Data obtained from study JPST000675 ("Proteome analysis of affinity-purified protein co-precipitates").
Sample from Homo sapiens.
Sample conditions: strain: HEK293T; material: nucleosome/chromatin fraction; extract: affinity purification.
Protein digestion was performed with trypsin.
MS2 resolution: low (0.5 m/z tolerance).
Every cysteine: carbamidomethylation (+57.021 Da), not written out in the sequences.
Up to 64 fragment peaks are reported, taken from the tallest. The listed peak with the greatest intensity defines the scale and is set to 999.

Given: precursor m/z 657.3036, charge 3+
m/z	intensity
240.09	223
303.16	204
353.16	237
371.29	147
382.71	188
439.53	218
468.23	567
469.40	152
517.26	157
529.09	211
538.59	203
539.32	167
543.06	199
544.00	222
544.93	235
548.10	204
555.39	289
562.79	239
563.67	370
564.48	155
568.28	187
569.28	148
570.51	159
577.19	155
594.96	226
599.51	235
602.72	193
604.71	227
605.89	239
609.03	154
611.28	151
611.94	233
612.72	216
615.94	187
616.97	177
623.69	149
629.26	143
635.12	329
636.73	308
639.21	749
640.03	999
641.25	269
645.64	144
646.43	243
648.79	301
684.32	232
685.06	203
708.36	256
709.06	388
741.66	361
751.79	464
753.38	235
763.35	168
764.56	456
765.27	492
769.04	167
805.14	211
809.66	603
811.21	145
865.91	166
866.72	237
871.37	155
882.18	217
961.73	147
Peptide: (pyro)-QQLDSFDEFIQM(ox)SVQR 0.99
Formula: C85H128N22O30S
Calculated mass: 1968.8887 Da
Intensity explained: 27%
Bond coverage: 10 of 15
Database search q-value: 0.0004
Species: Homo sapiens
Observed mass: 1968.889 Da
Order not fixed by the main ion series: Q1-Q2, D7-F9, S13-V14, Q15-R16
Ion assignments: 240.09: b2+; 303.16: y2+; 353.16: b3+; 439.53: y7++; 468.23: b4+; 469.40: b4+ iso1; 555.39: b5+; 635.12: y10++; 636.73: y5+; 741.66: b12++; 751.79: y12++; 764.56: y6+; 809.66: y13++